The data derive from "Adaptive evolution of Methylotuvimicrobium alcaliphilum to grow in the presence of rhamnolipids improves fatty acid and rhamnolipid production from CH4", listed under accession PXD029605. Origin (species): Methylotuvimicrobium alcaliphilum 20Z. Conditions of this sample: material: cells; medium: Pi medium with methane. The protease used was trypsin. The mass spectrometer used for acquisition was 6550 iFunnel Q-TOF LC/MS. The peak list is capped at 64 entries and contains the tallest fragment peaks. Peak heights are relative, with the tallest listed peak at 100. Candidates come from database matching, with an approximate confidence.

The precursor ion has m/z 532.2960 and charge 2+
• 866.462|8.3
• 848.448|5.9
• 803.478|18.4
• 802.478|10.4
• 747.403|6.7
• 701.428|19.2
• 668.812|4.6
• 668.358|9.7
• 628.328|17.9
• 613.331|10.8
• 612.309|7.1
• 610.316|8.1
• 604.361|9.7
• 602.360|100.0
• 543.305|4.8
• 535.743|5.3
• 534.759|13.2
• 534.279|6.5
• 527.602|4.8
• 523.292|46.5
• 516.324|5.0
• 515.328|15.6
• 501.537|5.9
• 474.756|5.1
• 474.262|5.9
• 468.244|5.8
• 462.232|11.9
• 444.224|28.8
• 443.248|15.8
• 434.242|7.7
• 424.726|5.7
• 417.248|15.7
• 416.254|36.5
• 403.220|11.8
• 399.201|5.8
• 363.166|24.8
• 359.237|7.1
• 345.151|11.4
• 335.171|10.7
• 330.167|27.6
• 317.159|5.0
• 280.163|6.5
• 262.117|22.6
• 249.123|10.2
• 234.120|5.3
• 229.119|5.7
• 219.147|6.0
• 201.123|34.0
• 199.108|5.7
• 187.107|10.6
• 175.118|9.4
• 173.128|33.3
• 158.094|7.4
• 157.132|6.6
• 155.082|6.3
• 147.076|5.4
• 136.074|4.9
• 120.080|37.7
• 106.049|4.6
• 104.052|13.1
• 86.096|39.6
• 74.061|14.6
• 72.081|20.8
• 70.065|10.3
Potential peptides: {"GGFTVSVGALR": "99%"}
Modified residues: none; Bond coverage: 7 of 10; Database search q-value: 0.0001; From protein: 30S ribosomal protein S1 (rpsA, G4SWF8); Measured neutral mass: 1062.577 Da
Fragment ions: 175.118 y1, 359.237 y3, 416.254 y4, 515.328 y5, 602.360 y6, 701.428 y7, 802.478 y8, 262.117 b3, 363.166 b4, 462.232 b5, 158.094 y1-NH3, 345.151 b4-H2O, 444.224 b5-H2O, 234.120 a3, 335.171 a4, 523.292 prec-H2O++, 173.128 int(TV-CO), 187.107 int(VS), 201.123 int(TV), 249.123 int(FT), 72.081 Imm-V, 74.061 Imm-T, 86.096 Imm-L/I, 120.080 Imm-F